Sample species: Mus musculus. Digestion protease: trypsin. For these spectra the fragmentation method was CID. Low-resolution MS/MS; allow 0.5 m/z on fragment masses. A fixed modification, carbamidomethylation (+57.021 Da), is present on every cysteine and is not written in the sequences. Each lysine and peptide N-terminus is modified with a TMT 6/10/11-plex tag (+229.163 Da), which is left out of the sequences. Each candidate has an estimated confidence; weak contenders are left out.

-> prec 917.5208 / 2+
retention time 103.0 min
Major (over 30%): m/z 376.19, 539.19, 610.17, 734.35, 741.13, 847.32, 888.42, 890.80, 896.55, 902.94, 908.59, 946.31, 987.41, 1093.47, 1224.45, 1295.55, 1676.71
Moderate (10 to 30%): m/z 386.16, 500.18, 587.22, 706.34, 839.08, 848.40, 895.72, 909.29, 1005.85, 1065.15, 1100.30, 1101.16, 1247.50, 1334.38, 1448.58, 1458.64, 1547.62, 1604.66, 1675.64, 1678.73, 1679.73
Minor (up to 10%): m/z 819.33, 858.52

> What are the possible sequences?
  GVNSFLVFMAYK | 99%

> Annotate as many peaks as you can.
376.19 y(1)
386.16 b(2)
500.18 b(3)
539.19 y(2)
587.22 b(4)
610.17 y(3)
706.34 a(5)
734.35 b(5)
741.13 y(4)
819.33 a(6)
847.32 b(6)
848.40 b(6) M+1
888.42 y(5)
908.59 parent-H2O++
909.29 parent-NH3++
946.31 b(7)
987.41 y(6)
1093.47 b(8)
1100.30 y(7)
1101.16 y(7) M+1
1224.45 b(9)
1247.50 y(8)
1295.55 b(10)
1334.38 y(9)
1448.58 y(10)
1458.64 b(11)
1547.62 y(11)

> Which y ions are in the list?
y1, y2, y3, y4, y5, y6, y7, y8, y9, y10 and y11.

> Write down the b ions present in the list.
b2, b3, b4, b5, b6, b7, b8, b9, b10 and b11.